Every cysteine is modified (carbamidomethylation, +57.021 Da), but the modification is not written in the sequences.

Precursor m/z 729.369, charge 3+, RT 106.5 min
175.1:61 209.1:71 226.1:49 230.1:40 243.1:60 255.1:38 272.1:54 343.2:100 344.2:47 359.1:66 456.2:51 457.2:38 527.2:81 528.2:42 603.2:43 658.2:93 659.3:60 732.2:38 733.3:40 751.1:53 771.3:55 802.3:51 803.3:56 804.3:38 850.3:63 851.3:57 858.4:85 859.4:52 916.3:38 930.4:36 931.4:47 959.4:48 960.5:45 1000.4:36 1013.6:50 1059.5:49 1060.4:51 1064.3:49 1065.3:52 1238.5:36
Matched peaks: 175.1 = y1 +R, 272.1 = y2 +P, 343.2 = y3 +A, 456.2 = y4 +L, 527.2 = y5 +A, 658.2 = y6 +M, 771.3 = y7 +L, 858.4 = y8 +S, 959.4 = y9 +T, 751.1 = b7, 850.3 = b8 +V, 1064.3 = b10 +VD, 859.4 = y8+i
Peptide candidates:
1) ARM(ox)GDFGVVDYTSLMALAPR (prob. 0.99)
Mods: oxidation on M3; Elemental formula: C95H152N26O29S2; Matched intensity: 40%; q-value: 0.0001

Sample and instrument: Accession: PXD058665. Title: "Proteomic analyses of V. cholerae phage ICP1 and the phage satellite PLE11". Species in the dataset: Vibrio cholerae O1 biovar El Tor str. N16961 and Vibrio phage ICP1_2006_E. Recorded for this sample: strain: ICP1_2006_Dha_E deltaCRISPR deltacas2-3; material: purified ICP1 virions; genotype: PLE-negative host; treatment: infection with ICP1_2006_Dha_E deltaCRISPR deltacas2-3 at MOI 2.5. The protease here was trypsin. These are HCD spectra acquired on Orbitrap Fusion Lumos. Fragments were measured at unit resolution, so match them within 0.5 m/z.